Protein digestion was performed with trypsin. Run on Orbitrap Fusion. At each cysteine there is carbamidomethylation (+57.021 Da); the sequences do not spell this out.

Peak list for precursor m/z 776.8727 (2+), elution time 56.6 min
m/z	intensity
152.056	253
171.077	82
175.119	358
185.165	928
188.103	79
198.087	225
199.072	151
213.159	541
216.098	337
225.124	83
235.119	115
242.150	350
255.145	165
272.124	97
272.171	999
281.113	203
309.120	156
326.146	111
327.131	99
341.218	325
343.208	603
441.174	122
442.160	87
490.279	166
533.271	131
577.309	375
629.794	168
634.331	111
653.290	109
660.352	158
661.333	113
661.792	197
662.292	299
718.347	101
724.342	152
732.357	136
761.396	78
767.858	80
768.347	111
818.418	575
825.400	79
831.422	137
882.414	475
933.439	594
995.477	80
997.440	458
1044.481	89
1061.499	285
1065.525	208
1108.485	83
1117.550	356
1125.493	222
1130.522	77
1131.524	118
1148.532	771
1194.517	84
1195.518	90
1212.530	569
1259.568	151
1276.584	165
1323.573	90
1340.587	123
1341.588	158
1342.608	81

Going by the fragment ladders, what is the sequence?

Neutral mass 1551.731 Da (precursor m/z 776.8727, 2+).

y ions, from the C-terminus, starting at water plus a proton (19.018):
y1 175.119: +156.101 = R
y2 272.171: +97.052 = P
y3 343.208: +71.037 = A
y4 490.279: +147.071 = F
y5 577.309: +87.030 = S
y6 724.342: +147.033 = M(+15.99)
y8 882.414: +158.072 = a gap (could be A + S, or G + T, in either order)
y9 997.440: +115.026 = D
y10 1125.493: +128.053 = Q
y11 1212.530: +87.037 = S
y12 1340.587: +128.057 = Q
From the final y ion to the whole peptide (MH+): 212.15 = a gap (could be L/I + V, in either order)

With a proton (1.007) as the starting point, the b ladder from the N-terminus reads:
b2 213.159: +212.152 = a gap (could be L/I + V, in either order)
b3 341.218: +128.059 = Q

So far the sequence reads [gap 212.152]QSQD[gap 158.072]M(ox)SFAPR, with masses in place of the unread parts.

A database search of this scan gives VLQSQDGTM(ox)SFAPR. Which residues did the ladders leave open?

VL weighs 212.152, for the gap of 212.152.
GT weighs 158.069, for the gap of 158.072.
Total: 1551.735 Da calculated, 1551.731 Da from the precursor.

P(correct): 99%
What each peak is:
y1: 175.12
a2: 185.17
internal QS-CO: 188.10
internal QS-H2O: 198.09
b2: 213.16
internal QS: 216.10
internal LQ: 242.15
y2-NH3: 255.15
y2: 272.17
b3: 341.22
y3: 343.21
y4: 490.28
y5: 577.31
y12-H2O++: 661.79
y12-H2O++ isotope: 662.29
y6: 724.34
y7-CH4SO: 761.40
y8-CH4SO: 818.42
y8: 882.41
y9-CH4SO: 933.44
y9: 997.44
y10-CH4SO: 1061.50
y10: 1125.49
y11-CH4SO: 1148.53
y11-H2O: 1194.52
y11-H2O isotope: 1195.52
y11: 1212.53
y12-CH4SO: 1276.58
y12: 1340.59
y12 isotope: 1341.59